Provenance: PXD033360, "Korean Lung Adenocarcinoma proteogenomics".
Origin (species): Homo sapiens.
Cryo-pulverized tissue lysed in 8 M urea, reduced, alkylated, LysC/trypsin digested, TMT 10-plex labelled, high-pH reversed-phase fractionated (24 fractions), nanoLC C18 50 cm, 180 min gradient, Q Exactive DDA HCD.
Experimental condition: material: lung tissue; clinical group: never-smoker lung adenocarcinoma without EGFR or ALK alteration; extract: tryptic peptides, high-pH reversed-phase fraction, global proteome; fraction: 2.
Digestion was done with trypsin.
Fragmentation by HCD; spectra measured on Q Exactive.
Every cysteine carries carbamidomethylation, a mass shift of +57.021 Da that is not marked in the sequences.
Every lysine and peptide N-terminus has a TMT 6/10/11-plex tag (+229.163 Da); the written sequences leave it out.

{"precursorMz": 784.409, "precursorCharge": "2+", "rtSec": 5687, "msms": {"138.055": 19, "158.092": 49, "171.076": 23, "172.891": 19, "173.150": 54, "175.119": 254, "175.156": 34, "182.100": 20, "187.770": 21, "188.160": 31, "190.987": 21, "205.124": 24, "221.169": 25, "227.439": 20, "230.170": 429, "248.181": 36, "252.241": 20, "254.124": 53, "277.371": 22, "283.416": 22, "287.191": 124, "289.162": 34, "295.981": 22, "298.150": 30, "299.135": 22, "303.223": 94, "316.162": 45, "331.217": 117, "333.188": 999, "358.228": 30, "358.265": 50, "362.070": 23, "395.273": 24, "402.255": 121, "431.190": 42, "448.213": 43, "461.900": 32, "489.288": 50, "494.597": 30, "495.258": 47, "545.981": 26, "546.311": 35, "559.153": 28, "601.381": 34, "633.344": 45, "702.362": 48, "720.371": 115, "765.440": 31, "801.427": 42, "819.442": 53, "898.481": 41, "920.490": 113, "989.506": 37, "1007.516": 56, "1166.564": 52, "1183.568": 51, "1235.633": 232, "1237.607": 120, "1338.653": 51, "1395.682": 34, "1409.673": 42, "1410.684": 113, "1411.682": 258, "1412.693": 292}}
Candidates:
* TASGSSVTSLDGTR, 99%
Chemical formula: C60[13C]4H111N18[15N]O26 | Explained intensity: 62% | Bonds covered: 12 of 13 | Protein's organism: Homo sapiens | Measured neutral mass: 1566.803 Da | Order not shown by the fragments: G12-T13
Assigned peaks: 158.092 = y1-NH3; 175.119 = y1; 230.170 = whole tag; 303.223 = a1; 316.162 = y3-NH3; 331.217 = b1; 333.188 = y3; 402.255 = b2; 431.190 = y4-NH3; 448.213 = y4; 489.288 = b3; 546.311 = b4; 633.344 = b5; 702.362 = b6-H2O; 720.371 = b6; 801.427 = b7-H2O; 819.442 = b7; 920.490 = b8; 989.506 = b9-H2O; 1007.516 = b9; 1166.564 = y12; 1235.633 = b11; 1237.607 = y13